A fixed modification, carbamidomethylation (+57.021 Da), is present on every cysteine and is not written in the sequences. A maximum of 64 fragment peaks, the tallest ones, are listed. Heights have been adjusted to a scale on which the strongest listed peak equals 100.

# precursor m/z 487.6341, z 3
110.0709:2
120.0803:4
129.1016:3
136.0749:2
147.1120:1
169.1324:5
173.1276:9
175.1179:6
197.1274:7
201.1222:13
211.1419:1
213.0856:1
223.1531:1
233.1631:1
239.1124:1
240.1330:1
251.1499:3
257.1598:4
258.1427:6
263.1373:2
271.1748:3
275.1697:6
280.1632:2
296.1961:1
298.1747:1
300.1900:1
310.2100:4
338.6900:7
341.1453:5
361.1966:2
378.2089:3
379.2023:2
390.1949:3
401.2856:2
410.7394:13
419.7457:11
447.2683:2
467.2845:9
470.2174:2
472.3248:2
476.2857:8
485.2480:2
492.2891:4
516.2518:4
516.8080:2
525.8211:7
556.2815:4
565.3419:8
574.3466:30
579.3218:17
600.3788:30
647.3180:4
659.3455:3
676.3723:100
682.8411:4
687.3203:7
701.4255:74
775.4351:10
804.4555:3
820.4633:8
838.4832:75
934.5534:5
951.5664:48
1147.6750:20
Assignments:
- y8, 838.4832
- y7, 701.4255
- y9, 951.5664
- y11 2+, 574.3466
- y6, 600.3788
- y8-H2O 2+, 410.7394
- b2, 201.1222
- y8 2+, 419.7457
- y9-H2O 2+, 467.2845
- a2, 173.1276
- y11-H2O 2+, 565.3419
- y9 2+, 476.2857
- y10 2+, 525.8211
- internal PV, 197.1274
- y1, 175.1179
- internal PV-CO, 169.1324
- internal IPV, 310.2100
- internal LH, 251.1499
- y2-NH3, 271.1748
- internal PVLH, 447.2683
- y4, 472.3248
- Imm-H, 110.0709
- y3, 401.2856
- internal SIP-H2O, 280.1632
- internal HT, 239.1124
- internal LH-CO, 223.1531
- internal SIP, 298.1747
- b3-H2O, 296.1961
- internal IP, 211.1419
Candidate: ISIPVLHTGAALLR, probability 99%
Chemical formula: C67H117N19O17
Matched intensity: 60%
Precursor neutral mass: 1459.880 Da

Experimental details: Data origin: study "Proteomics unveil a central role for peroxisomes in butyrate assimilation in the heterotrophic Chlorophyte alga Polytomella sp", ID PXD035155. Sample origin: Polytomella sp. SAG 198.80. Sample conditions: strain: SAG 198.80; material: cells; medium: HAP medium with acetate (1 gC/L); time: exponential growth phase. Digestion protease: trypsin. The instrument in this experiment was Q Exactive HF.